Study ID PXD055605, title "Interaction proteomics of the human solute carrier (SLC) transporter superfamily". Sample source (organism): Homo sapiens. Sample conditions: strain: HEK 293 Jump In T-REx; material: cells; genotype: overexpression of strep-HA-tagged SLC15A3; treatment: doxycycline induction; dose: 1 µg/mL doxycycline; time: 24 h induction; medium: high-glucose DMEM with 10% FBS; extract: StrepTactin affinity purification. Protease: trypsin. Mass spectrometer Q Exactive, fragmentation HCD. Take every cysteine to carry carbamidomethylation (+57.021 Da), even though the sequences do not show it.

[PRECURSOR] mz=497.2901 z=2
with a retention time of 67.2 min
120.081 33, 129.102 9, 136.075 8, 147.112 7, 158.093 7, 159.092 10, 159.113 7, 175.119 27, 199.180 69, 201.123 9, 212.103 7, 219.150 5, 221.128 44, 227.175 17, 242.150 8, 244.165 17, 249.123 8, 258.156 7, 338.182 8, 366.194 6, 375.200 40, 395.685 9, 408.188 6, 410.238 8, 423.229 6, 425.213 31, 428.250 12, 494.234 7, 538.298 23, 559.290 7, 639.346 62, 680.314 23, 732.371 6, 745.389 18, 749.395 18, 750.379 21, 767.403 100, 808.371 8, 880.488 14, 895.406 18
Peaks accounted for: 136.075 immonium Y | 158.093 y1-17 | 175.119 y1 | 199.180 a2 | 201.123 int LS | 227.175 b2 | 242.150 int LQ | 338.182 y2 | 375.200 y6-18^2 | 408.188 y3-17 | 425.213 y3 | 538.298 y4 | 639.346 y5 | 749.395 y6-18 | 750.379 y6-17 | 767.403 y6 | 880.488 y7
Leading candidate: LLQTLSYR, probability 0.99
PTMs: none | Elemental formula: C45H76N12O13 | Calculated monoisotopic mass: 992.5655 Da | Precursor error: +0.2 ppm | Explained intensity: 62% | Bond coverage: 7 of 7 | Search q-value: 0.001 | Taxon: Homo sapiens | Observed mass: 992.566 Da | Residues the ladder does not order: none